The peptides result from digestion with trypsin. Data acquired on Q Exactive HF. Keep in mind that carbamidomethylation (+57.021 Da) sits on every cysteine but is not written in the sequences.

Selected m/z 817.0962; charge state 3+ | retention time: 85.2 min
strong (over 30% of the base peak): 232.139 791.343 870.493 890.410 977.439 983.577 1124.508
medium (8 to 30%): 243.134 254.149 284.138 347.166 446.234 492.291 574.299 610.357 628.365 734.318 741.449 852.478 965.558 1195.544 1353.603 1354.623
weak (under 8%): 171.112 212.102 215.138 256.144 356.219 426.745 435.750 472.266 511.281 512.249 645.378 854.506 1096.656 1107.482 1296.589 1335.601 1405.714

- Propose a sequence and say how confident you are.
  ELKGTVLEILGTAFSVGCQVDGR
ID confidence: near certain

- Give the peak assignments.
    171.112 int LG
  215.138 a2
  232.139 y2
  243.134 b2
  256.144 b5-H2O 2+
  347.166 y3
  356.219 int LEI
  426.745 b8-H2O 2+
  435.750 b8 2+
  446.234 y4
  492.291 b9 2+
  511.281 b5-H2O
  574.299 y5
  610.357 b6-H2O
  628.365 b6
  734.318 y6
  741.449 b7
  791.343 y7
  852.478 b8-H2O
  870.493 b8
  890.410 y8
  965.558 b9-H2O
  977.439 y9
  983.577 b9
  1096.656 b10
  1107.482 y10-NH3
  1124.508 y10
  1195.544 y11
  1296.589 y12
  1335.601 y13-H2O
  1353.603 y13